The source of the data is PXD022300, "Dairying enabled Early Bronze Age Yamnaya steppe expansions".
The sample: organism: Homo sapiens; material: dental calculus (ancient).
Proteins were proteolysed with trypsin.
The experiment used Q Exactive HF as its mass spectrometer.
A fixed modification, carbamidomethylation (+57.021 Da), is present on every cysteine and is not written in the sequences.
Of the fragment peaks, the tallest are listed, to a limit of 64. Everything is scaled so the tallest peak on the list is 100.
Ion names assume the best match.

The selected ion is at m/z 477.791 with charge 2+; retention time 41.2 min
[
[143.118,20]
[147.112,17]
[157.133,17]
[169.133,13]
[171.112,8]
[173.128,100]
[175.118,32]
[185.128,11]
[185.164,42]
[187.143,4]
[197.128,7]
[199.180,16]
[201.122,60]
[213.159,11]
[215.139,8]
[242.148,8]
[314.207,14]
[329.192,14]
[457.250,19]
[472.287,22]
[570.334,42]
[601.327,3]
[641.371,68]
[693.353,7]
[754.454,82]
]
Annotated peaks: y1 at 175.118, y3 at 329.192, y4 at 457.250, y5 at 570.334, y6 at 641.371, y7 at 754.454, b2 at 201.122, b3 at 314.207, a2 at 173.128, LA-CO internal at 157.133, LA internal at 185.128, LQ internal at 242.148
Peptide: SLLALQGPR
How sure: secure, 99%
Modified residues: none
Formula: C42H75N13O12
Explained intensity: 72%
Bonds covered: 6 of 8
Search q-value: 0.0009
Neutral mass: 953.567 Da